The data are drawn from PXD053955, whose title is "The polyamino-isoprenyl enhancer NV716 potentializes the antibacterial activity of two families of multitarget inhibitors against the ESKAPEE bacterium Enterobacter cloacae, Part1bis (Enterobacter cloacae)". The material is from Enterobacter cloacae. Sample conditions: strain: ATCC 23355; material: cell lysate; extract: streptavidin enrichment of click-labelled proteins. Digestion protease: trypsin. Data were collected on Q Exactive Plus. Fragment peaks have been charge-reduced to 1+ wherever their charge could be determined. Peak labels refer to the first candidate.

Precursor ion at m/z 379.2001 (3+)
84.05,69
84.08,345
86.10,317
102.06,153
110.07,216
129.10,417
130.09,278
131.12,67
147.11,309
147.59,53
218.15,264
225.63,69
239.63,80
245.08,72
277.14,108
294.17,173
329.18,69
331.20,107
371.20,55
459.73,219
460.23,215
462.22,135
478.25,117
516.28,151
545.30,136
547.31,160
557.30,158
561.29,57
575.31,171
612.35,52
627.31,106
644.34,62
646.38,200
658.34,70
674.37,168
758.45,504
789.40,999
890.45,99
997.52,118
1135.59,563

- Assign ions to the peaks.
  [(147.11, "y1"), (218.15, "y2"), (462.22, "y4"), (561.29, "y5"), (658.34, "y6"), (294.17, "b2"), (147.59, "b2++"), (478.25, "b4"), (239.63, "b4++"), (575.31, "b5"), (674.37, "b6"), (789.40, "b7"), (459.73, "b8++"), (129.10, "y1-H2O"), (130.09, "y1-NH3"), (329.18, "y3-H2O"), (277.14, "b2-NH3"), (557.30, "b5-H2O"), (547.31, "a5"), (646.38, "a6"), (1135.59, "precursor"), (245.08, "internal DE"), (84.05, "imm E-H2O"), (84.08, "imm K-NH3"), (102.06, "imm E"), (110.07, "imm H")]

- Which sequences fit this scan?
  HRPSPVDEAK, probability 99%

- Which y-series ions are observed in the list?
  y1, y2, y4, y5 and y6.